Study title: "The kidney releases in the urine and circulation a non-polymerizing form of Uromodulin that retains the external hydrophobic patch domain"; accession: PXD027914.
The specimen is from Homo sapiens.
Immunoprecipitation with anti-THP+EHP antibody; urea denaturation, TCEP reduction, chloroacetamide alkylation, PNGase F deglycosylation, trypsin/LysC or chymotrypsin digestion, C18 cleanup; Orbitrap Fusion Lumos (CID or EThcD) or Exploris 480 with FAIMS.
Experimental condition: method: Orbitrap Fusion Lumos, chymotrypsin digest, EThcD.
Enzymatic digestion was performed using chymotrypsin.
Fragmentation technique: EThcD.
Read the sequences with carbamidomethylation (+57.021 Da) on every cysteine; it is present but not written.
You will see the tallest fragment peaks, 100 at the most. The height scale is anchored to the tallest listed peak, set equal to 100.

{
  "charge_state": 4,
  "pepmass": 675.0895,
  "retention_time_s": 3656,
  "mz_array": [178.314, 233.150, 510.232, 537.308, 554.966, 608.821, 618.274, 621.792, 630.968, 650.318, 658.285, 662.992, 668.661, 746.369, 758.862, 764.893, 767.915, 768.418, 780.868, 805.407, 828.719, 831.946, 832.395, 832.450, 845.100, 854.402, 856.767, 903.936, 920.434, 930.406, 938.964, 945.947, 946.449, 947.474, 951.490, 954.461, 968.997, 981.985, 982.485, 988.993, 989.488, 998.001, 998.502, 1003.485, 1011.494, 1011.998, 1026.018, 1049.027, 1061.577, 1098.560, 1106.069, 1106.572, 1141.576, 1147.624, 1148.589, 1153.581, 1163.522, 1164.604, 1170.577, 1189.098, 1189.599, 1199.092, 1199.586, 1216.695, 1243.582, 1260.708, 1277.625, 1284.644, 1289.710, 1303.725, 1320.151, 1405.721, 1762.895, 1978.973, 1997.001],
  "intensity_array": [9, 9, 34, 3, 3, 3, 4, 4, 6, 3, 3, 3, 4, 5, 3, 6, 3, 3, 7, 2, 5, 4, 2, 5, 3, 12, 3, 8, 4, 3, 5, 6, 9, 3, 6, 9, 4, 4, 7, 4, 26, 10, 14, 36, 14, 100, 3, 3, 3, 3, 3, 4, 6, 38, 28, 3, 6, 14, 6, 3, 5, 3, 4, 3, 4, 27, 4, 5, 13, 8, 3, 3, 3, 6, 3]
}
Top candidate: NLGDSVTTDHISPAGNIARNSPAARY (90%)
PTMs: none; Elemental formula: C113H181N37O40; Mass error: +0.8 ppm; Matched intensity: 14%; Bond coverage: 13 of 25; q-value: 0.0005; Source protein: Cytoplasmic aconitate hydratase (ACO1, P21399); Residues: 670-695; Species: Homo sapiens; Order not fixed by the main ion series: N1-G3, V6-T7, H10-I11, S12-G15, N16-R19, S21-A23
Explained peaks: 608.821: z11 2+, 764.893: z15 2+, 805.407: c8, 845.100: c25 3+, 920.434: c9, 947.474: z18 2+, 968.997: c19 2+, 998.001: z19 2+, 998.502: z19 2+ isotope, 1026.018: c20 2+, 1106.069: y21 2+, 1106.572: y21 2+ isotope, 1141.576: z22 2+, 1153.581: c23 2+, 1170.577: c11, 1189.098: c24 2+, 1189.599: c24 2+ isotope, 1199.092: z23 2+, 1199.586: z23 2+ isotope